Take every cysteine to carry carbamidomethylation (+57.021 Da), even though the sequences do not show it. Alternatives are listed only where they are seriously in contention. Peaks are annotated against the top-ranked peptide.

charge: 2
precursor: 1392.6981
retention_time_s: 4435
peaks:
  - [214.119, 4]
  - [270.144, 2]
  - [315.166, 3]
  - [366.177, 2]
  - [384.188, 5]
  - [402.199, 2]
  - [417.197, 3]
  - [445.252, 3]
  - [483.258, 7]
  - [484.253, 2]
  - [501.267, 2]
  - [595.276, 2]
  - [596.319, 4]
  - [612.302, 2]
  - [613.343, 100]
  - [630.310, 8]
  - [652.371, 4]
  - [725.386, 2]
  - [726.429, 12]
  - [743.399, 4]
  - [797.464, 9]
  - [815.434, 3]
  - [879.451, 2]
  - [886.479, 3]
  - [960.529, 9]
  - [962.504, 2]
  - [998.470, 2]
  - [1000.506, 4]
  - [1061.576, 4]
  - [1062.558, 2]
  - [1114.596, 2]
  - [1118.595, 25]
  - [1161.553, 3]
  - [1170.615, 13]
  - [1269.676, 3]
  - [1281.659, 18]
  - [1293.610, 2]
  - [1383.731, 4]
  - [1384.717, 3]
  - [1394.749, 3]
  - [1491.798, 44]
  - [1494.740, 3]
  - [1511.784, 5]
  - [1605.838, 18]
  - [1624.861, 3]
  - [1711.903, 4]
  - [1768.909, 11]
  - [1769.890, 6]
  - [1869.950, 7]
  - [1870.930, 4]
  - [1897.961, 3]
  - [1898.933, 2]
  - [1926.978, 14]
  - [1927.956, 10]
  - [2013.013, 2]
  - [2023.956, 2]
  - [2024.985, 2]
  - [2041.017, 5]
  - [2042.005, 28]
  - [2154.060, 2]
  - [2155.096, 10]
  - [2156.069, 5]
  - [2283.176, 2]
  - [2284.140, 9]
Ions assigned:
b2	214.119
b3	315.166
b4-H2O	384.188
b4	402.199
internal TSVE	417.197
y4	445.252
b5-H2O	483.258
b5	501.267
y6-NH3	596.319
b6-H2O	612.302
y6	613.343
b6	630.310
b7-H2O	725.386
y7	726.429
b7	743.399
y8	797.464
y9	960.529
b10-H2O	998.470
y10	1061.576
y11	1118.595
b11-H2O	1161.553
y12	1281.659
b12	1293.610
y13	1394.749
y14	1491.798
y15	1605.838
y16	1768.909
y17	1869.950
y18	1926.978
y19-NH3	2024.985
y19	2042.005
b20-H2O	2154.060
y20	2155.096
y21	2284.140
Rank 1: NVTSVEIN(deam)GTYNPIYGTYAIPAGNVR
How sure: strong
Could also be: none found
PTMs: deamidation on N8; Chemical formula: C124H190N32O41; Calculated monoisotopic mass: 2783.3766 Da; Matched intensity: 77%; Bonds covered: 20 of 25; Source protein: Putative lipoprotein (PBR_1964, D8DWD4); Protein's organism: Segatella baroniae; Neutral mass: 2783.382 Da; Residues the ladder does not order: N1-V2, P21-A22, G23-R26

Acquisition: Sample source (organism): Segatella baroniae B14. Sample details: strain: B14; material: cells; medium: M2-B. Enzyme used for proteolysis: trypsin. Precursors were fragmented using HCD; instrument: Q Exactive HF.